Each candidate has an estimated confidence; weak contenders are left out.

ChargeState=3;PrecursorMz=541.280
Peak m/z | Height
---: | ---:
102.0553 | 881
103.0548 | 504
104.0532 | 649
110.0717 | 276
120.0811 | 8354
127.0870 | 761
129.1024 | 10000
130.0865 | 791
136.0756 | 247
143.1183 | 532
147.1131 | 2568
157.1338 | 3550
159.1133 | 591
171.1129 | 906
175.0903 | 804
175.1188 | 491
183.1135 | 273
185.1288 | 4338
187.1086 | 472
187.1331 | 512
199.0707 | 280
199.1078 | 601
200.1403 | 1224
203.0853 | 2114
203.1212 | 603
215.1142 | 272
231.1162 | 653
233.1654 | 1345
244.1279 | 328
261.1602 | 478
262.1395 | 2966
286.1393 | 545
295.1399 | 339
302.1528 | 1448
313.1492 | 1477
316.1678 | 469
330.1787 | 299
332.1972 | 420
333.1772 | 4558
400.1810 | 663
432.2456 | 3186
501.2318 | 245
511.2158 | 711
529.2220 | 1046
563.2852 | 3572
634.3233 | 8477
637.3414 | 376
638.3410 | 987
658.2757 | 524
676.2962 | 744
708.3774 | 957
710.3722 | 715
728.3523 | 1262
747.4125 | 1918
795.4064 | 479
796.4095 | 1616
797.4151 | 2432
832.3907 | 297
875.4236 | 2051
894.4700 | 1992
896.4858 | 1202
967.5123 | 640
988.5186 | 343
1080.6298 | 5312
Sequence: AKPTNSEFIAMVADK
How sure: very high, 99%
Mods: none; Chemical formula: C71H116N18O23S; Share of listed intensity explained: 79%; Observed mass: 1620.818 Da
Peaks accounted for:
y_1: 147.1131
y_2: 262.1395
y_3: 333.1772
y_4: 432.2456
y_5: 563.2852
y_6: 634.3233
y_7: 747.4125
y_8: 894.4700
b_2: 200.1403
b_7: 728.3523
b_8: 875.4236
b_9: 988.5186
y_1-18: 129.1024
y_1-17: 130.0865
y_2-18: 244.1279
b_2-17: 183.1135
internal VA-28: 143.1183
internal IA-28: 157.1338
internal VA: 171.1129
internal AM-28: 175.0903
internal IA: 185.1288
internal PT: 199.1078
internal AM: 203.0853
internal MV-28: 203.1212
internal MV: 231.1162
internal FI-28: 233.1654
internal FI: 261.1602
internal VAD: 286.1393
internal PTN-18: 295.1399
internal AMV: 302.1528
internal PTN: 313.1492
internal IAM: 316.1678
internal FIA: 332.1972
internal PTNS: 400.1810
internal PTNSE: 529.2220
internal PTNSEF: 676.2962
imm. E: 102.0553
imm. M: 104.0532
imm. F: 120.0811

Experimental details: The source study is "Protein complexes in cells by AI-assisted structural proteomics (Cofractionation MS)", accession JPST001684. Source organism: Bacillus subtilis subsp. subtilis str. 168. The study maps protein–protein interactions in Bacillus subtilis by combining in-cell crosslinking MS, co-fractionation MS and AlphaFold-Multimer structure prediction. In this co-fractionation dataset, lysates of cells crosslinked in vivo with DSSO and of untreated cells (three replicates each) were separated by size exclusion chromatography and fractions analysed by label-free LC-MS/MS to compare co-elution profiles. Recorded for this sample: strain: 168. The protease here was trypsin. Acquisition was done on Q Exactive.